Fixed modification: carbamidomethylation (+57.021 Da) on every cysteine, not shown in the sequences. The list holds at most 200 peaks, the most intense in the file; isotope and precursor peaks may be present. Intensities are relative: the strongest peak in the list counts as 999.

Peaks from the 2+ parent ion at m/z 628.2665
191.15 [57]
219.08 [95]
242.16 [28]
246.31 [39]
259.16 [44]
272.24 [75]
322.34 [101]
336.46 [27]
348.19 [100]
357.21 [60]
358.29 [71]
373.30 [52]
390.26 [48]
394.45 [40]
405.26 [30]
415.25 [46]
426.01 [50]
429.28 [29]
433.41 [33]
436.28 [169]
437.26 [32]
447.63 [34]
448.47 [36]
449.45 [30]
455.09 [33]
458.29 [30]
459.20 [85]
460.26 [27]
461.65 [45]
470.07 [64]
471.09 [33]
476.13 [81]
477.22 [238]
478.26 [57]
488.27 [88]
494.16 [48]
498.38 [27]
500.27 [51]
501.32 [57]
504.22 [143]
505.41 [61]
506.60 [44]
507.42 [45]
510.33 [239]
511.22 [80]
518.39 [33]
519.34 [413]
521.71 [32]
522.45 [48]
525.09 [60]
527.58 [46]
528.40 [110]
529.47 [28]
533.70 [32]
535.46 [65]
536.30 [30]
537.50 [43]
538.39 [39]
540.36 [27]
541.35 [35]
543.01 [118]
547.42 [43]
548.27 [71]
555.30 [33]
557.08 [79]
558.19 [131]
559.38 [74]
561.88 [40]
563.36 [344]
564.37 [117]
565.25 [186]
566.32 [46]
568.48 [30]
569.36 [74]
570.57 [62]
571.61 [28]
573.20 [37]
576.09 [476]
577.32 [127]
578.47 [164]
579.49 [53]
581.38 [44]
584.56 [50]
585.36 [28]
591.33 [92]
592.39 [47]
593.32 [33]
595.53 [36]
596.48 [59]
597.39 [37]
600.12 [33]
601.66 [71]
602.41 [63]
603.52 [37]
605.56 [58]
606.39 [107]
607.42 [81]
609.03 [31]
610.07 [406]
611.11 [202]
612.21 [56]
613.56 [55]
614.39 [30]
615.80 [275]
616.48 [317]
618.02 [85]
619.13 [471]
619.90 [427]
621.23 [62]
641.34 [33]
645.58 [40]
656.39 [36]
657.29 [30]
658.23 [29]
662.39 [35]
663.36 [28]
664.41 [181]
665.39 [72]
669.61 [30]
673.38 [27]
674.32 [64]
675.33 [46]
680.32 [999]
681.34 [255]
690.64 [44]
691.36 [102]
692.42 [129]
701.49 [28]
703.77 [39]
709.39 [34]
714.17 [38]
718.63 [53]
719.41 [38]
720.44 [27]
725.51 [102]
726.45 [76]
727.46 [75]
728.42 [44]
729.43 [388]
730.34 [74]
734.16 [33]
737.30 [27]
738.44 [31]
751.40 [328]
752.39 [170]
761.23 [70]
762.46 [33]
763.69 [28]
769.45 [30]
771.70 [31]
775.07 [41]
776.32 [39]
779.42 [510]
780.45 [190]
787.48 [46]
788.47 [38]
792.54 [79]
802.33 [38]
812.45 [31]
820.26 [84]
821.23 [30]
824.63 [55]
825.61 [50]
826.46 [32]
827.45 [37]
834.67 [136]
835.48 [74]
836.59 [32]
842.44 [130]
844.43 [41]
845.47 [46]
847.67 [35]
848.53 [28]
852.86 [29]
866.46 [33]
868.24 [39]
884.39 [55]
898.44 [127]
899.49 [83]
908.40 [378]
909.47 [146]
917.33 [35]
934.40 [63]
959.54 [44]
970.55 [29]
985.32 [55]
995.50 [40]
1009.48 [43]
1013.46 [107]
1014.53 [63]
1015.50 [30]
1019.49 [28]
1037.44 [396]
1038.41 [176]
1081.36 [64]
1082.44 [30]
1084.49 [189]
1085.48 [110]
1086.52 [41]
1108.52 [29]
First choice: SMEEVDENFR [firm]
Elemental formula: C51H78N14O21S
Monoisotopic mass: 1254.5187 Da
Bonds covered: 7 of 9
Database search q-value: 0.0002
Order not shown by the fragments: S1-M2, F9-R10
Assigned peaks: 322.34 (y2); 436.28 (y3); 565.25 (y4); 680.32 (y5); 779.42 (y6); 908.40 (y7); 1037.44 (y8); 519.34 (y8^2); 219.08 (b2); 348.19 (b3); 477.22 (b4); 576.09 (b5); 691.36 (b6); 820.26 (b7); 934.40 (b8); 1019.49 (y8-H2O); 459.20 (b4-H2O); 558.19 (b5-H2O); 802.33 (b7-H2O); 917.33 (b8-NH3); 619.13 (p-H2O^2); 437.26 (y3+i); 460.26 (b4-H2O+i); 478.26 (b4+i); 566.32 (y4+i); 681.34 (y5+i); 780.45 (y6+i); 821.23 (b7+i); 909.47 (y7+i); 1038.41 (y8+i)

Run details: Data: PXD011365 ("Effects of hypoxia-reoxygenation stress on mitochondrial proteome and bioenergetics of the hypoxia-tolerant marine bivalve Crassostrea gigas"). Taxonomy: Magallana gigas. Recorded for this sample: material: gill mitochondria; extract: phosphoprotein-enriched mitochondrial proteins. Digestion protease: trypsin. Fragmentation = CID. Expect fragment mass errors of up to 0.5 m/z.